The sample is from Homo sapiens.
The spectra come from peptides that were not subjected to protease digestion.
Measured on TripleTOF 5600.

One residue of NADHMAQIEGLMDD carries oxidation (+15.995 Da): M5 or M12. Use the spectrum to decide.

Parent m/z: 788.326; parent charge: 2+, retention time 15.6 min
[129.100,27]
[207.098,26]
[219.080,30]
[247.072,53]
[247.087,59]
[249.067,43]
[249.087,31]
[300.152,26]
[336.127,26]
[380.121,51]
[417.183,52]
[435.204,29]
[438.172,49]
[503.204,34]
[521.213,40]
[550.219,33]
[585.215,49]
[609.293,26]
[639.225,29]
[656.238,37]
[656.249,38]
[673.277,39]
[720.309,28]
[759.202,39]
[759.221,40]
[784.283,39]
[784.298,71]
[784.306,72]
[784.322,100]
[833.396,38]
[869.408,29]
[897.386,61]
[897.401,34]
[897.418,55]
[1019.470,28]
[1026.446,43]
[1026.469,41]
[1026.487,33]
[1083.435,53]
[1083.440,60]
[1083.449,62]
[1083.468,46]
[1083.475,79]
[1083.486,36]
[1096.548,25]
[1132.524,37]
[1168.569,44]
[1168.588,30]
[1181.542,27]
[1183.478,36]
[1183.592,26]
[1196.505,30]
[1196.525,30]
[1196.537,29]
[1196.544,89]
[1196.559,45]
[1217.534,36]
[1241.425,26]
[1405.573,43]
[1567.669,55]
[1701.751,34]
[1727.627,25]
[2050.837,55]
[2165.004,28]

Placement on M5 fits b(7) at 784.306, b(8) at 897.386 and b(10) at 1083.449; placement on M12 does not. Answer: M5 (NADHM[+15.9949]AQIEGLMDD).

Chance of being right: 99%
What each peak is: 249.067 [y(2)], 550.219 [y(5)], 438.172 [b(4)], 585.215 [b(5)], 656.249 [b(6)], 784.306 [b(7)], 897.386 [b(8)], 1026.446 [b(9)], 1083.449 [b(10)], 1196.537 [b(11)], 521.213 [b(5)-CH4SO], 639.225 [b(6)-NH3], 720.309 [b(7)-CH4SO], 833.396 [b(8)-CH4SO]